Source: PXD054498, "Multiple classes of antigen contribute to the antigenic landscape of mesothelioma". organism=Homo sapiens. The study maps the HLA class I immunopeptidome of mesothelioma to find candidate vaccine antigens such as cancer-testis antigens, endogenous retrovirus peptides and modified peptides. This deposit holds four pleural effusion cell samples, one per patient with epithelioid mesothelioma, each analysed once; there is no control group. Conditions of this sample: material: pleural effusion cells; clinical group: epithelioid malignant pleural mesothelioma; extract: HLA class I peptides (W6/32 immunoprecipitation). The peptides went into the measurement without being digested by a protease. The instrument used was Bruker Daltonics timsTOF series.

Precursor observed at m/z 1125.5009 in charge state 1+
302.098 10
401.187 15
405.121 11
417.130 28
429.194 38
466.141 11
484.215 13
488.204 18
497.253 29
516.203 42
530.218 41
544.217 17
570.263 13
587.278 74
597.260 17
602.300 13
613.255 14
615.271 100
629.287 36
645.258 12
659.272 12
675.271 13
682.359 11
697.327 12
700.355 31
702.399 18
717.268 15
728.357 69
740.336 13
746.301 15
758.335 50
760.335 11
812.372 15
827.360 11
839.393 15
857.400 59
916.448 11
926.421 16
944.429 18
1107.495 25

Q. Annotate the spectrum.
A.
b4: 429.194
internal-VDDW: 516.203
internal-DDWI: 530.218
a5: 587.278
b5-H2O: 597.260
b5: 615.271
y5: 697.327
a6: 700.355
b6: 728.357
b7-H2O: 839.393
b7: 857.400
a8: 916.448
b8-H2O: 926.421
b8: 944.429
precursor-H2O: 1107.495

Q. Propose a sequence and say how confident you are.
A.
1. VVDDWIESY (99%)

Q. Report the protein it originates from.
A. Cohesin subunit SA-1 (STAG1, Q8WVM7), residues 101 to 109 (not unique: other genes encoding it, 1).

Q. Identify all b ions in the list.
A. b4, b5, b6, b7 and b8.